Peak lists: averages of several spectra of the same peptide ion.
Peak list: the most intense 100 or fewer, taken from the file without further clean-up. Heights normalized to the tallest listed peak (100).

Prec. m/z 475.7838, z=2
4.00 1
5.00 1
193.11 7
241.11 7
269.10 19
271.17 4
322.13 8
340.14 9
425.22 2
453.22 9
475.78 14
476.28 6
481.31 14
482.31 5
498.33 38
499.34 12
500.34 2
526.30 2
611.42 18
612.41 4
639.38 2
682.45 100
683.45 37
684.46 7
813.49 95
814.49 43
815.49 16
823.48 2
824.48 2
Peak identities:
498.33  y4
611.42  y5 +I
682.45  y6 +A
813.49  y7 +M
269.10  b2 +HM
340.14  b3 +A
453.22  b4 +I
271.17  y2-NH3
481.31  y4-NH3
322.13  b3-H2O
241.11  a2
425.22  a4
475.78  precursor²⁺
476.28  precursor²⁺ 13C
482.31  y4-NH3 13C
499.34  y4 13C
500.34  y4 13C2
612.41  y5 13C
683.45  y6 13C
684.46  y6 13C2
814.49  y7 13C
815.49  y7 13C2
Proposed sequence: HMAIPILR [confident]
Mods: none
Formula: C43H75N13O9S
Intensity explained: 97%
Cleavages seen: 4 of 7
Stretches of unproven order: P5-R8

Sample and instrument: The sample was taken from Zea mays. Which fragmentation method? CID.